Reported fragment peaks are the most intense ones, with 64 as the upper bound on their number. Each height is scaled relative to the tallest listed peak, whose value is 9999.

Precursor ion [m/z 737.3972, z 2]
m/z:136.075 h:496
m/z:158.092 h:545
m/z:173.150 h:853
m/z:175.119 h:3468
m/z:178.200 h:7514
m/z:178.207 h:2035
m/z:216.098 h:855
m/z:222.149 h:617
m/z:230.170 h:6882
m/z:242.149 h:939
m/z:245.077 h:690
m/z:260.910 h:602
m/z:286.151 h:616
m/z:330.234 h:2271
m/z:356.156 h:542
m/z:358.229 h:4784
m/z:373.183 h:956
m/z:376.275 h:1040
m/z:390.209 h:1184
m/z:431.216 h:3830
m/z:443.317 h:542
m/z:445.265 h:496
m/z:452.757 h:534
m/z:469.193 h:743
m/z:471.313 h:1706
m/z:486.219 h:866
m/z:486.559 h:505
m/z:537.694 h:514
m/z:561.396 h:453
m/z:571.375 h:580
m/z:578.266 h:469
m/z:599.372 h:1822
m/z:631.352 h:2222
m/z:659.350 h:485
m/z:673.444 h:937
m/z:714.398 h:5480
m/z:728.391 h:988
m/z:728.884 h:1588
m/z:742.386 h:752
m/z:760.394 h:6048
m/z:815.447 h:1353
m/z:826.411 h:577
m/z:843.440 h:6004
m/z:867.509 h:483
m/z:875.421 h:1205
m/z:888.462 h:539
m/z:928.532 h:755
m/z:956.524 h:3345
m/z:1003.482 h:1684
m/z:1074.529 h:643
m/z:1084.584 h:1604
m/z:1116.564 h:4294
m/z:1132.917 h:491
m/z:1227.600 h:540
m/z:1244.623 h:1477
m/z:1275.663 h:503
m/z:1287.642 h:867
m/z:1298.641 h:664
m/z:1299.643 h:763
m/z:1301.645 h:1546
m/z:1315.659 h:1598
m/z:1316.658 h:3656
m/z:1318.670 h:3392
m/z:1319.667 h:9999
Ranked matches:
* [+229.1629]-QLQDELQSQR | 0.99
PTMs: a TMT 6/10/11-plex tag on the N-terminus; Elemental formula: C58[13C]4H105N18[15N]O22; Error: +0.8 ppm; Intensity explained: 57%; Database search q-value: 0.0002; Protein: Ankycorbin (Rai14, Q9EP71); Location: 455-464; Protein's organism: Mus musculus; Measured neutral mass: 1472.780 Da; Order not shown by the fragments: S8-Q9
Ions assigned: y1 = 175.119 | y3 = 390.209 | y5 = 631.352 | y6 = 760.394 | y7 = 875.421 | y8 = 1003.482 | y9 = 1116.564 | b1 = 358.229 | b2 = 471.313 | b3 = 599.372 | b4 = 714.398 | b5 = 843.440 | b6 = 956.524 | b7 = 1084.584 | y1-NH3 = 158.092 | y2-NH3 = 286.151 | y3-NH3 = 373.183 | y6-H2O = 742.386 | b5-NH3 = 826.411 | a1 = 330.234 | a2 = 443.317 | a3 = 571.375 | a5 = 815.447 | a6 = 928.532 | prec-H2O(2+) = 728.391 | prec-NH3(2+) = 728.884 | QS internal = 216.098 | LQ internal = 242.149 | DE internal = 245.077 | LQDE internal = 486.219 | cleaved tag = 230.170

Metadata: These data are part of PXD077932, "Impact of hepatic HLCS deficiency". Sample from Mus musculus. Recorded for this sample: run type: fraction series; material: liver; genotype: Hlcs floxed; time: 24 h fasted; tmt mix: eGFP-injected control and iCre-injected Hlcs liver knockout; fraction: 11. The protease used was trypsin. Precursors were fragmented using HCD; instrument: Orbitrap Fusion Lumos.